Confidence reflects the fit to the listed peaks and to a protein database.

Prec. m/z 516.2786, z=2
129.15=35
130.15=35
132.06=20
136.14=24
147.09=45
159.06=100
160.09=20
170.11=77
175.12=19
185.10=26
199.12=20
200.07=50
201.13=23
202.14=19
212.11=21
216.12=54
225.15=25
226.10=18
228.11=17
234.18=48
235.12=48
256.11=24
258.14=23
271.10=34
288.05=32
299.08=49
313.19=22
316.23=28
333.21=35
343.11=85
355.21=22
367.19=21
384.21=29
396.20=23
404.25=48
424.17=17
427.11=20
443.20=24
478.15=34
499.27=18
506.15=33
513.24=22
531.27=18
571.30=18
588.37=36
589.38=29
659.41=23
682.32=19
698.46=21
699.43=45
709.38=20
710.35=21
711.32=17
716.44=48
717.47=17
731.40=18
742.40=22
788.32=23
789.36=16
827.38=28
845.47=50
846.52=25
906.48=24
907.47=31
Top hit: WEQAIAVSK, 99%
Modified residues: none
Intensity explained: 29%
Backbone bonds with an ion: 7 of 8
Protein: Glycosyl transferase, family 2 (Tery_2707, Q111C8)
Species: Trichodesmium erythraeum
Peaks accounted for: 129.15 is y1-H2O, 147.09 is y1, 234.18 is y2, 288.05 is a2, 316.23 is y3-NH3 or b2, 333.21 is y3, 404.25 is y4, 427.11 is b3-NH3, 571.30 is y6-NH3, 588.37 is y6, 682.32 is b6-NH3, 698.46 is y7-H2O, 699.43 is b6, 716.44 is y7, 717.47 is y7 isotope, 845.47 is y8, 846.52 is y8 isotope

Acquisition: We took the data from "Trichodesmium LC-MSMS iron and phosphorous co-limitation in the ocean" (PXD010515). The sample was sourced from Trichodesmium erythraeum IMS101. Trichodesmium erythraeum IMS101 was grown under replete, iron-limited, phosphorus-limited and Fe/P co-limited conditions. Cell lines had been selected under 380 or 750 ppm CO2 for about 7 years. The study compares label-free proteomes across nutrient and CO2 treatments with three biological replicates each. The sample: strain: IMS101. Peptides were generated by digestion with trypsin. MS/MS acquired on Orbitrap Fusion. Expect fragment mass errors of up to 0.5 m/z.